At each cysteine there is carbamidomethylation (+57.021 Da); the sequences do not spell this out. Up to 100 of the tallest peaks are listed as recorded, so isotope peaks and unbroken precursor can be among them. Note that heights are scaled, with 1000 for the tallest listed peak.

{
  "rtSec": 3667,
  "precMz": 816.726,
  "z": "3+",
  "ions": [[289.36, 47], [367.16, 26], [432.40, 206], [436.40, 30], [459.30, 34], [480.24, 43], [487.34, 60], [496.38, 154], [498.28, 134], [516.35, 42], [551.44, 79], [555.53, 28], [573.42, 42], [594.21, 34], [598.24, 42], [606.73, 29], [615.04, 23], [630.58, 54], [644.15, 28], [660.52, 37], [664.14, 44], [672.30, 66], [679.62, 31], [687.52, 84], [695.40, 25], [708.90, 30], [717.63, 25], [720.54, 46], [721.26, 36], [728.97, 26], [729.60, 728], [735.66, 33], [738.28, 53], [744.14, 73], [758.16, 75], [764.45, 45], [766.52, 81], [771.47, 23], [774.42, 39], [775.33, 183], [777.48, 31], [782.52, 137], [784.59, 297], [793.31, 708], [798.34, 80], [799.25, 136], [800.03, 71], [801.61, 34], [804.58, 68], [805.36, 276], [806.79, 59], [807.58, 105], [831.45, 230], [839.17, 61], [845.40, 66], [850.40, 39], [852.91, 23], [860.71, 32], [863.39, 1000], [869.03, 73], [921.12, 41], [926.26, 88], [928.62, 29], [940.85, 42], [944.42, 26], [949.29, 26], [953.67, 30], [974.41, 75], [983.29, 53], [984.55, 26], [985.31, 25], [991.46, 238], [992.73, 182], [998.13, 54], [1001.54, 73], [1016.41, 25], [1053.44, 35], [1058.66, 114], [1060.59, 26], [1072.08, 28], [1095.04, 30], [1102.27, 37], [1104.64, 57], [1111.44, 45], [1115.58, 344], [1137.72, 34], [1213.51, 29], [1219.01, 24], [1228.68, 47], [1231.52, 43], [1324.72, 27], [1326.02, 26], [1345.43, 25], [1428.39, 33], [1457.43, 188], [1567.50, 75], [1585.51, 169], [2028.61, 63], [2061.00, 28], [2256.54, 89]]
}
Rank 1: QNAGLNNVGFNTNIQPSQDFNR
Probability: 99%
Modified residues: none
Monoisotopic mass: 2447.1578 Da
Bonds covered: 11 of 21
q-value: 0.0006
Neutral mass: 2447.156 Da
Explained peaks: 436.40 = y3, 551.44 = y4, 766.52 = y6, 863.39 = y7, 432.40 = y7^2, 991.46 = y8, 496.38 = y8^2, 1104.64 = y9, 660.52 = y11^2, 717.63 = y12^2, 869.03 = y15^2, 926.26 = y16^2, 598.24 = b6, 1457.43 = b14, 729.60 = b14^2, 1585.51 = b15, 793.31 = b15^2, 1137.72 = b21^2, 845.40 = y7-H2O, 695.40 = b7-NH3, 850.40 = b9-H2O, 784.59 = b15-H2O^2

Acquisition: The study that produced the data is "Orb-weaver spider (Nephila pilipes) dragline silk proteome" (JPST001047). Sample organism: Nephila pilipes. Experimental condition: material: dragline silk. Digestion protease: trypsin. Acquired on LTQ Orbitrap. Fragments were measured at unit resolution, so match them within 0.5 m/z.